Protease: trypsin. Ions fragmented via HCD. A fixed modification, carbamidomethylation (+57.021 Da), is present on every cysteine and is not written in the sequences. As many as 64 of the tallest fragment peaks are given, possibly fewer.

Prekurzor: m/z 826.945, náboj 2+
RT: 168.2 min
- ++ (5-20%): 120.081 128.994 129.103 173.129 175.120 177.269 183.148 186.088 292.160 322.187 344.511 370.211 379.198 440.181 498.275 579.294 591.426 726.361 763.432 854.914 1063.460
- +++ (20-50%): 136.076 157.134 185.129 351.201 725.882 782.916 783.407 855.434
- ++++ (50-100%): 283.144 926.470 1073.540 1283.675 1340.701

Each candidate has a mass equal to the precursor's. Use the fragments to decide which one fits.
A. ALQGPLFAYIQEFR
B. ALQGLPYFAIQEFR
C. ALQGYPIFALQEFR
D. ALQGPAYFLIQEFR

Chosen: A (ALQGPLFAYIQEFR).

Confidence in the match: high, 99%
Assigned peaks:
mz,ion
1340.701,y11
1073.540,y8
926.470,y7
1283.675,y10
157.134,a2
136.076,Y immonium
782.916,y13-NH3++
855.434,y6
725.882,y12-H2O++
185.129,b2
579.294,y4
726.361,y12-NH3++
322.187,y2
120.081,F immonium
175.120,y1
370.211,b4
186.088,QG internal